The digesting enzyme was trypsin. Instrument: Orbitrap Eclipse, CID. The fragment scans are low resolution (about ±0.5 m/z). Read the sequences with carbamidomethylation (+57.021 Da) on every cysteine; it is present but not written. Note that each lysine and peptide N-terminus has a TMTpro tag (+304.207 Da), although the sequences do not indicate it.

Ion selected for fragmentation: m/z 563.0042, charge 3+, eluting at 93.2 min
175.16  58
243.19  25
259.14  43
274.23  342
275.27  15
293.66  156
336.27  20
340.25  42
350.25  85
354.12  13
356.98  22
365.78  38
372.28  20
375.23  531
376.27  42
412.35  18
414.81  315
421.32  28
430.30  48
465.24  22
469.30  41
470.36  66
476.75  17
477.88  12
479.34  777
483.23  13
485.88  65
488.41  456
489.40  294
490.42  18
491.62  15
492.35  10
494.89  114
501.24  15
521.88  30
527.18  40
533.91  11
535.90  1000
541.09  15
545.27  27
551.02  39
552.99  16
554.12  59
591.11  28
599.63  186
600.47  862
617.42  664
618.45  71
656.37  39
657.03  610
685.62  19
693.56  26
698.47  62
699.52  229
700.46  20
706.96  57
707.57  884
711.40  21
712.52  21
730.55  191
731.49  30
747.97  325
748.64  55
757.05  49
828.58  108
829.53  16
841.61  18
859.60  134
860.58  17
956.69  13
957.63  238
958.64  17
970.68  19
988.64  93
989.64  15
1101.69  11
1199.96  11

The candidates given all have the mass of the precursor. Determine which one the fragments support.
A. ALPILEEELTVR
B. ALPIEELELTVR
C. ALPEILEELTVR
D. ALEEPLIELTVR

B - ALPIEELELTVR.

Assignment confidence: near certain, 99%
Fragment annotation: y1 (175.16) | y2 (274.23) | b3(2+) (293.66) | b4(2+) (350.25) | y6-H2O(2+) (356.98) | y6(2+) (365.78) | y3 (375.23) | b5(2+) (414.81) | y7-H2O(2+) (421.32) | y7(2+) (430.30) | b6(2+) (479.34) | y8-H2O(2+) (485.88) | y4 (488.41) | y8(2+) (494.89) | b7(2+) (535.90) | y5 (617.42) | y5 13C (618.45) | y11(2+) (656.37) | b10-H2O(2+) (698.47) | b4 (699.52) | b4 13C (700.46) | b10(2+) (707.57) | y6-H2O (712.52) | y6 (730.55) | y6 13C (731.49) | b11-H2O(2+) (747.97) | b11(2+) (757.05) | b5 (828.58) | b5 13C (829.53) | y7 (859.60) | y7 13C (860.58) | b6 (957.63) | b6 13C (958.64) | y8 (988.64) | y8 13C (989.64) | y9 (1101.69)